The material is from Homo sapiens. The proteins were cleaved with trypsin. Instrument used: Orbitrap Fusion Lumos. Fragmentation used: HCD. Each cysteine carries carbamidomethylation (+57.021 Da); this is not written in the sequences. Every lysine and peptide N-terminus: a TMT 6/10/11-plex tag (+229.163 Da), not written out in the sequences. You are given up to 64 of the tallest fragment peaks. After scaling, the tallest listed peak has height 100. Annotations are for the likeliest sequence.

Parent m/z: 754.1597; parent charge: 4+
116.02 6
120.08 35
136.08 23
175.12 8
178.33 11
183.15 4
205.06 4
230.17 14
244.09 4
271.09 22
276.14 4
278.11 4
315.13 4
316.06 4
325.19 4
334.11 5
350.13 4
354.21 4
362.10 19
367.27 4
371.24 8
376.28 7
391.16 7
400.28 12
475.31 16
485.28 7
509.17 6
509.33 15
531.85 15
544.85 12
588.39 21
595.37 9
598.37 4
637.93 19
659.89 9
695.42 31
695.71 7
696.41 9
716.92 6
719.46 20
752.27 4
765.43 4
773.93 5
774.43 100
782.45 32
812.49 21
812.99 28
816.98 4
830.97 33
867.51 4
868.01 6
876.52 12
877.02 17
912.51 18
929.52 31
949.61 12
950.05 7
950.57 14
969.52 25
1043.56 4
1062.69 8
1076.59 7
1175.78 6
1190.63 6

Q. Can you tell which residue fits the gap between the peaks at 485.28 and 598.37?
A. The spacing comes out at 113.09. That corresponds to leucine or isoleucine (L/I), residue mass 113.08.

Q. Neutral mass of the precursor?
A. M = (m/z − 1.00728) × 4 = 3012.610 Da.

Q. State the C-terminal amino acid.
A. R = arginine.

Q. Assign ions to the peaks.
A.
175.12	y1
371.24	y3
485.28	y4
598.37	y5
695.42	y6
782.45	y7
929.52	y8
1076.59	y9
1190.63	y10
400.28	b2
509.33	b5^2
544.85	b6^2
595.37	b7^2
659.89	b8^2
716.92	b9^2
774.43	b10^2
830.97	b11^2
912.51	b12^2
969.52	b13^2
354.21	y3-NH3
765.43	y7-NH3
244.09	EN internal
278.11	YN internal
325.19	PLN internal
120.08	immonium F
136.08	immonium Y
230.17	tag ion

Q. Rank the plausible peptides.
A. GLPYKATENDIYNFFSPLNPVR - 99%

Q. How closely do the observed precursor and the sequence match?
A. m/z (calc) = 754.1601; error = -0.6 ppm.

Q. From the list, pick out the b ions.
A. b2, b5, b6, b7, b8, b9, b10, b11, b12 and b13.